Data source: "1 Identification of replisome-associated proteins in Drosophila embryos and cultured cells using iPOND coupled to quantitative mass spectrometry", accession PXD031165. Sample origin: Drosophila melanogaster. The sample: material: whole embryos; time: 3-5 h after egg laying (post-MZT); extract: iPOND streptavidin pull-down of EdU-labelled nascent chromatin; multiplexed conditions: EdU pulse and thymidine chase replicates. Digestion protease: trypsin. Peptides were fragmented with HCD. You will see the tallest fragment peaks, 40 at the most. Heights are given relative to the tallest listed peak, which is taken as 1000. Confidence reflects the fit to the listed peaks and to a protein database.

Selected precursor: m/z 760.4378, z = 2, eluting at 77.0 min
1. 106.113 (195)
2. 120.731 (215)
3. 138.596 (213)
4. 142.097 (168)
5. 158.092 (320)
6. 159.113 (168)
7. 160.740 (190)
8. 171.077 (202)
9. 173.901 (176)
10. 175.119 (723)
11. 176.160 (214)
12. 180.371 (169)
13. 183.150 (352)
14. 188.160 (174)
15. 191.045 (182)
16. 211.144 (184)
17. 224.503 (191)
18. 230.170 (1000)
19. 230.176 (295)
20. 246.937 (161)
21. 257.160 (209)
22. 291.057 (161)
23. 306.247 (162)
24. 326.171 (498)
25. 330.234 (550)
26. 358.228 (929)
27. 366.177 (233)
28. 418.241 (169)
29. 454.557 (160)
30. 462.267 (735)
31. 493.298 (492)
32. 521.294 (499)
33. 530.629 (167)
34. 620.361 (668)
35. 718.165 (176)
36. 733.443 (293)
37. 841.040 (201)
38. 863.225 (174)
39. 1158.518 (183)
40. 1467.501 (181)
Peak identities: 230.170 -> tag ion; 358.228 -> b_1; 462.267 -> y_4; 175.119 -> y_1; 620.361 -> b_3; 330.234 -> a_1; 521.294 -> b_2; 326.171 -> int PLD; 493.298 -> a_2; 183.150 -> int LP-28; 158.092 -> y_1-17; 733.443 -> b_4; 257.160 -> y_2-17; 211.144 -> int LP
Best candidate: [+229.1629]-QYVLPLDTSVR
How sure: 0.99
Lower-ranked matches: none
Modifications: a TMT 6/10/11-plex tag on the N-terminus
Mass error: +0.1 ppm
Bond coverage: 6 of 10
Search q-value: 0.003
Species: Drosophila melanogaster
Neutral mass: 1518.861 Da
Order taken from the database: P5-D7, T8-V10